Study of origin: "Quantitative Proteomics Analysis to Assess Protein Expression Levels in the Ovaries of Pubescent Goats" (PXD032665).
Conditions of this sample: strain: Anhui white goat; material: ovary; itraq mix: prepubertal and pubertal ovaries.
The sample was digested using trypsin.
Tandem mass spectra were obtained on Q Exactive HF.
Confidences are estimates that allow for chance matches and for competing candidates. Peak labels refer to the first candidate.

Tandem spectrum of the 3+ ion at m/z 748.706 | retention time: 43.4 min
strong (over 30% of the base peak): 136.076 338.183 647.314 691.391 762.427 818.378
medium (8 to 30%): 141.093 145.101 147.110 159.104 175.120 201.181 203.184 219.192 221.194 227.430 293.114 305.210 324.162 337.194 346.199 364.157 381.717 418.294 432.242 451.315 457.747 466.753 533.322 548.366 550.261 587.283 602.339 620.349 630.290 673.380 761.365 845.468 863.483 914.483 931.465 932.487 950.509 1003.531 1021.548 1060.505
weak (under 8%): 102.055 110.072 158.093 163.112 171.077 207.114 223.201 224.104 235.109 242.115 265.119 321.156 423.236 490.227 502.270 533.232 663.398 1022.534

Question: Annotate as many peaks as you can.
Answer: 102.055: immonium E, 136.076: immonium Y, 158.093: y1-17, 175.120: y1, 207.114: internal AY-28, 235.109: internal AY, 265.119: internal YE-28, 293.114: internal YE, 305.210: intact tag, 321.156: y2-17, 324.162: y5(2+), 338.183: y2, 418.294: b1, 533.232: y4-17, 533.322: b2, 550.261: y4, 602.339: b3-18, 620.349: b3, 630.290: y5-17, 647.314: y5, 663.398: a4, 673.380: b4-18, 691.391: b4, 761.365: y6, 762.427: b5, 818.378: y7, 845.468: b6-18, 863.483: b6, 931.465: y8, 932.487: b7-18, 950.509: b7, 1003.531: b8-18, 1021.548: b8, 1060.505: y9

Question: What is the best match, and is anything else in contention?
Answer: [+304.2054]-IDSAATSAYELGNPPDYR [very strong, 99%]

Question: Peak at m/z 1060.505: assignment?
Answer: The identity of the m/z 1060.505 peak is y9: the last 9 residues (ELGNPPDYR), charge 1+.

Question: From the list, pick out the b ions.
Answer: b1, b2, b3, b4, b5, b6, b7 and b8.